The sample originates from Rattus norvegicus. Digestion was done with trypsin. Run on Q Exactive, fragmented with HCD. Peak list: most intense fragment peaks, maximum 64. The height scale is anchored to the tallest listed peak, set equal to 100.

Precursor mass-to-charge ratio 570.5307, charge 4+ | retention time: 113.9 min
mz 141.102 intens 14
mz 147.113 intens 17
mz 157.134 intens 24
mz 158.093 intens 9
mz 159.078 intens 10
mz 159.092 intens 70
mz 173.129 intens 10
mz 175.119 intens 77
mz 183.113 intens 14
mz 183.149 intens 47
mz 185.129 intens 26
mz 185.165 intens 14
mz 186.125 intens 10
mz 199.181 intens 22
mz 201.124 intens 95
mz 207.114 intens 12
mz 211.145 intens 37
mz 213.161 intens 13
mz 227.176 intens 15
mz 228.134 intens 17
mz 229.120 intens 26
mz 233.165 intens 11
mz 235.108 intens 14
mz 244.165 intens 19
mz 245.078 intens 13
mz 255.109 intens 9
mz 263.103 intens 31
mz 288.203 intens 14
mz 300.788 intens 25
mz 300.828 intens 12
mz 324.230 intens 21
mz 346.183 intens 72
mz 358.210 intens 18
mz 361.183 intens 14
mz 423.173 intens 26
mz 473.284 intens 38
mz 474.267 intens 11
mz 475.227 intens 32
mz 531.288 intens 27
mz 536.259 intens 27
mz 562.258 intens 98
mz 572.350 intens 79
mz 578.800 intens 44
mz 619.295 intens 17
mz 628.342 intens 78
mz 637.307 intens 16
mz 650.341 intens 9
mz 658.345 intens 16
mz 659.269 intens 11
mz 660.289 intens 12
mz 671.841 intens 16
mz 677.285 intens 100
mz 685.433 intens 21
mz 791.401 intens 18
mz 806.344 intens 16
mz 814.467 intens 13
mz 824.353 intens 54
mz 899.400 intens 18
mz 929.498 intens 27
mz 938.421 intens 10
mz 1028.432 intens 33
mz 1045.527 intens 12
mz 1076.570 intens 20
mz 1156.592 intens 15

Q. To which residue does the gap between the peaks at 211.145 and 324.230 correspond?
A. The residue mass of leucine or isoleucine (L/I) is 113.084, which matches the gap of 113.085.

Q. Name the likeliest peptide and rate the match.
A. PLLLHQGHMEWLFDSEGNR (almost certain)

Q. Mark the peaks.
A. 158.093 is y1-NH3, 159.092 is immonium W, 175.119 is y1, 183.149 is a2, 199.181 is int. LL-CO, 211.145 is b2, 227.176 is int. LL, 235.108 is int. FD-CO, 263.103 is int. FD, 324.230 is b3, 346.183 is y3, 475.227 is y4, 562.258 is y5, 578.800 is b10²⁺, 659.269 is y6-H2O, 671.841 is b11²⁺, 677.285 is y6, 806.344 is y7-H2O, 824.353 is y7, 1156.592 is b10